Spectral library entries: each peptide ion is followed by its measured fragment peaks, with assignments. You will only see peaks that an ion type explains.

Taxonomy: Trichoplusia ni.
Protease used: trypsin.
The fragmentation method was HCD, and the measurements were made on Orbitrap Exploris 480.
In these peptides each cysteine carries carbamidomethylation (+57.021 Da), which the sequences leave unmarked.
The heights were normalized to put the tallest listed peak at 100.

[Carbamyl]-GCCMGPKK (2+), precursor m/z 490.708
127.087 6 internal-GP-CO
129.102 43 y1-H2O
130.086 30 y1-NH3
133.043 53 Imm-C(cam)
147.113 37 y1
155.081 12 internal-GP
226.155 47 internal-PK
233.069 7 a2
257.198 2 y2-H2O
261.065 23 b2
275.208 10 y2
283.177 27 internal-GPK
292.079 3 internal-CM
293.074 2 internal-CC-CO
321.070 6 internal-CC
349.101 4 internal-CMG
352.167 2 y6-NH3^2
354.249 2 y3-H2O
360.680 9 y6^2
372.260 23 y3
411.273 6 y4-H2O
412.255 2 y4-NH3
414.217 6 internal-MGPK
421.097 7 b3
429.282 61 y4
432.185 9 y7-NH3^2
440.695 34 y7^2
482.195 16 precursor-NH3^2
509.127 3 internal-CCMG
552.141 2 b4
560.323 47 y5
703.329 8 y6-NH3
720.353 100 y6
880.387 13 y7
Match confidence: fairly high

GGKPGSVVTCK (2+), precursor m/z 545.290
129.102 100 y1-H2O
130.086 3 y1-NH3
133.043 3 Imm-C(cam)
147.113 5 y1
225.134 3 b3-H2O
226.119 1 b3-NH3
242.113 2 internal-PGS
243.145 4 b3
244.129 1 internal-GSV
289.133 1 y2-H2O
307.143 6 y2
323.171 3 b4-NH3
340.198 2 b4
341.181 6 internal-PGSV
408.191 12 y3
424.220 8 y8^2
440.250 4 internal-PGSVV
488.268 3 y9^2
489.250 1 y4-H2O
507.259 6 y4
541.296 3 internal-PGSVVT
583.319 2 b7
606.327 2 y5
682.387 2 b8
693.361 3 y6
750.381 8 y7
783.434 1 b9
829.424 4 y8-H2O
847.434 57 y8
Match confidence: high